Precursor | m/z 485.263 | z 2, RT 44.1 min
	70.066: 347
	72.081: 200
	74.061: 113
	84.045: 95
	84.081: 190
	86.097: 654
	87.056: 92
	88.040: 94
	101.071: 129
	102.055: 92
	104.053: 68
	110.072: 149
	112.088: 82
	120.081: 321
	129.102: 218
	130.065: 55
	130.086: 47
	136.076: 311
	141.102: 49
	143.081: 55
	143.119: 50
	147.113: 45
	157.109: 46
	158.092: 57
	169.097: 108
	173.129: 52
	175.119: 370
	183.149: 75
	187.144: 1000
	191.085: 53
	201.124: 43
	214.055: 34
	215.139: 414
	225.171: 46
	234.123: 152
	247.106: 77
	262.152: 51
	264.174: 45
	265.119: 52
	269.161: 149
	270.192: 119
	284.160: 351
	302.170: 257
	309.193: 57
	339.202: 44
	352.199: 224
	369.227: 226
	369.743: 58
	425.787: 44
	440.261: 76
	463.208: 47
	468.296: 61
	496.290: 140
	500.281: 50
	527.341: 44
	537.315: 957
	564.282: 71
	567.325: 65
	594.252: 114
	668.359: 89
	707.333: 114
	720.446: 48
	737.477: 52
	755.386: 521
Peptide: TLSMPAPPR (prob. 99%)
Modified residues: none
Formula: C42H72N12O12S
Explained intensity: 62%
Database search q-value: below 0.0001
Source protein: Serpin domain-containing protein (DPMN_055951, A0A9D4HUK0)
Position in protein: 335-343
Explained peaks:
	70.066: 347 immonium P
	72.081: 200 n/a
	74.061: 113 a1
	84.045: 95 n/a
	84.081: 190 n/a
	86.097: 654 immonium L/I
	87.056: 92 n/a
	88.040: 94 n/a
	101.071: 129 n/a
	102.055: 92 n/a
	104.053: 68 immonium M
	110.072: 149 n/a
	112.088: 82 immonium R-NH3
	120.081: 321 n/a
	129.102: 218 n/a
	130.065: 55 n/a
	130.086: 47 n/a
	136.076: 311 n/a
	141.102: 49 internal-PA-CO
	143.081: 55 n/a
	143.119: 50 n/a
	147.113: 45 n/a
	157.109: 46 y1-H2O
	158.092: 57 y1-NH3
	169.097: 108 internal-PA
	173.129: 52 internal-LS-CO
	175.119: 370 y1
	183.149: 75 n/a
	187.144: 1000 a2
	191.085: 53 n/a
	201.124: 43 internal-LS
	214.055: 34 n/a
	215.139: 414 b2
	225.171: 46 n/a
	234.123: 152 n/a
	247.106: 77 n/a
	262.152: 51 n/a
	264.174: 45 n/a
	265.119: 52 n/a
	269.161: 149 y5++
	270.192: 119 n/a
	284.160: 351 b3-H2O
	302.170: 257 b3
	309.193: 57 n/a
	339.202: 44 n/a
	352.199: 224 y3-NH3
	369.227: 226 y3
	369.743: 58 n/a
	425.787: 44 n/a
	440.261: 76 y4
	463.208: 47 n/a
	468.296: 61 n/a
	496.290: 140 n/a
	500.281: 50 n/a
	527.341: 44 n/a
	537.315: 957 y5
	564.282: 71 n/a
	567.325: 65 n/a
	594.252: 114 n/a
	668.359: 89 y6
	707.333: 114 n/a
	720.446: 48 n/a
	737.477: 52 n/a
	755.386: 521 y7

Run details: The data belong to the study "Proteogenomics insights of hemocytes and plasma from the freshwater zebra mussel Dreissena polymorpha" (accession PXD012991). The sample derives from Dreissena polymorpha. The digestion used trypsin. Run on Q Exactive.